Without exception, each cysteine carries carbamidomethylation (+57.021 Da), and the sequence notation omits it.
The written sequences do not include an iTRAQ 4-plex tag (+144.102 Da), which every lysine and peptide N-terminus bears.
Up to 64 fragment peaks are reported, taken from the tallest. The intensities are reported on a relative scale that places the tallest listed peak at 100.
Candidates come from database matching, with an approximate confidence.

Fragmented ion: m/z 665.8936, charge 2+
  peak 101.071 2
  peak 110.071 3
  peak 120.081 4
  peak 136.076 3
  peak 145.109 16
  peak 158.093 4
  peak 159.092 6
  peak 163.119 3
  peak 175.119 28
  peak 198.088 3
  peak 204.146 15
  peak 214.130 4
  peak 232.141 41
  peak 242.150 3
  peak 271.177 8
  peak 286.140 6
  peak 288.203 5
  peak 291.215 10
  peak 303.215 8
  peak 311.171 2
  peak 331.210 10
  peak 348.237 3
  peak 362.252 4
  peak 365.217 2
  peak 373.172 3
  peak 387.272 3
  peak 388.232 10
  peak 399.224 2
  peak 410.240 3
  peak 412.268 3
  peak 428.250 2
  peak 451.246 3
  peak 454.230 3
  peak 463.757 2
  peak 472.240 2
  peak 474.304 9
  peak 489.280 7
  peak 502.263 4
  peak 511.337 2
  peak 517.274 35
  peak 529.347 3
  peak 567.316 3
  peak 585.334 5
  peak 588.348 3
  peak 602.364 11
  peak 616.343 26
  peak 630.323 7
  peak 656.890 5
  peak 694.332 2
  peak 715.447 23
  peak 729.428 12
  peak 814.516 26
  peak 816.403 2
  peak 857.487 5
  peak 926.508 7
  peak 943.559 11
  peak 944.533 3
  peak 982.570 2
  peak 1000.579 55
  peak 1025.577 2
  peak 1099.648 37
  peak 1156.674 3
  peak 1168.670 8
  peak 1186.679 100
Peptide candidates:
* SVGEVLQSVLR | 99%
PTMs: only the fixed ones
Molecular formula: C55[13C]3H103N16[15N]O18
Theoretical neutral mass: 1329.7738 Da
Precursor mass error: -0.9 ppm
Bonds covered: 10 of 10
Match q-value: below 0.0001
Protein: A-kinase anchor protein 3 (Akap3, O88987)
Assigned peaks: y9 (1000.58), b1 (232.14), y10 (1099.65), b4 (517.27), y1 (175.12), y7 (814.52), b5 (616.34), y6 (715.45), tag ion (145.11), a1 (204.15), b6 (729.43), y5 (602.36), y8 (943.56), b2 (331.21), b3 (388.23), y4 (474.30), a2 (303.22), y2-NH3 (271.18), a4 (489.28), b8-H2O (926.51), int VGE (286.14), b7 (857.49), p-H2O²⁺ (656.89), y2 (288.20), y5-NH3 (585.33), y1-NH3 (158.09), a5 (588.35), int LQ (242.15), y3 (387.27), b10 (1156.67), int GEVL (399.22), b9-H2O (1025.58), immonium Q (101.07), y9-H2O (982.57), int VLQS (428.25)

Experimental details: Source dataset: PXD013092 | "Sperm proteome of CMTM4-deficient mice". The specimen is from Mus musculus. Experimental condition: material: sperm; itraq mix: Cmtm4 knockout and wild type. Proteins were subjected to digestion with trypsin. Acquired on Q Exactive.